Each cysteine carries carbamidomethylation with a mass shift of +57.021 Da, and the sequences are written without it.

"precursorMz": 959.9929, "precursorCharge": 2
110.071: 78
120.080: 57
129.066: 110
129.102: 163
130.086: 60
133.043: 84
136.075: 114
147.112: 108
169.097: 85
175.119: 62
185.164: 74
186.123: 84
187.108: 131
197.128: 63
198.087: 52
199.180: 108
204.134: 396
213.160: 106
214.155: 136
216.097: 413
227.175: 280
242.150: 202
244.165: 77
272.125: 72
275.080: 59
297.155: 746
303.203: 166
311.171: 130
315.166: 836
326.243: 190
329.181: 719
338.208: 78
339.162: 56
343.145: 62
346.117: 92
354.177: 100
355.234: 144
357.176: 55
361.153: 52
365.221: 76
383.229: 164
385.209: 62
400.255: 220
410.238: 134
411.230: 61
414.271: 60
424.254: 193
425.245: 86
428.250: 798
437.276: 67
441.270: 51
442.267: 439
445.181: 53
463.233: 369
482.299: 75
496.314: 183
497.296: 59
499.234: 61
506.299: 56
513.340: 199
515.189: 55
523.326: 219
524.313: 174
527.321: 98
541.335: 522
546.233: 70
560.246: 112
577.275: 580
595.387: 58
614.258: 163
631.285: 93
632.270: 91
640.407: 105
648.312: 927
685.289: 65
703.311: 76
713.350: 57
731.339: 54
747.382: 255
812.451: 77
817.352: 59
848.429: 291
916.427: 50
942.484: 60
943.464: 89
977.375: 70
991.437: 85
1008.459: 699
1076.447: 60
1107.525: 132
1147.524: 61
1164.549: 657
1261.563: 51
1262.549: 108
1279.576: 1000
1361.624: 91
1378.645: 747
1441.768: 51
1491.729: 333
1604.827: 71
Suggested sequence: VSQLLVDGVCTVANCVGK
Est. probability: 99%
Mods: only the fixed ones | Elemental formula: C80H139N23O27S2 | Theoretical neutral mass: 1917.9652 Da | Intensity explained: 81% | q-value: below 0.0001 | Protein's organism: Mus musculus | Neutral mass: 1917.971 Da
Peaks accounted for: 129.102 is y1-H2O; 130.086 is y1-NH3; 133.043 is Imm-C(cam); 147.112 is y1; 169.097 is b2-H2O; 185.164 is internal-LV-CO; 186.123 is y2-H2O; 187.108 is b2; 198.087 is internal-SQ-H2O; 199.180 is internal-LL-CO; 204.134 is y2; 213.160 is internal-LV; 214.155 is internal-QL-CO; 216.097 is internal-SQ; 227.175 is internal-LL; 242.150 is internal-QL; 272.125 is internal-VDG; 275.080 is internal-NC; 297.155 is b3-H2O; 303.203 is y3; 311.171 is internal-SQL-H2O; 315.166 is b3; 326.243 is internal-LLV; 329.181 is internal-SQL; 343.145 is internal-VCT-H2O; 346.117 is internal-ANC; 355.234 is internal-QLL; 361.153 is internal-VCT; 385.209 is internal-LVDG; 400.255 is a4; 410.238 is b4-H2O; 428.250 is b4; 441.270 is internal-LLVD; 442.267 is internal-SQLL; 463.233 is y4; 513.340 is a5; 523.326 is b5-H2O; 541.335 is b5; 560.246 is y5-NH3; 577.275 is y5; 631.285 is y6-NH3; 640.407 is b6; 648.312 is y6; 747.382 is y7; 812.451 is b8; 848.429 is y8; 991.437 is y9-NH3; 1008.459 is y9; 1107.525 is y10; 1147.524 is y11-NH3; 1164.549 is y11; 1261.563 is y12-H2O; 1262.549 is y12-NH3; 1279.576 is y12; 1361.624 is y13-NH3; 1378.645 is y13; 1491.729 is y14

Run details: The sample comes from Mus musculus. Proteins were proteolysed with trypsin. Fragmentation by HCD; spectra measured on Orbitrap Exploris 480.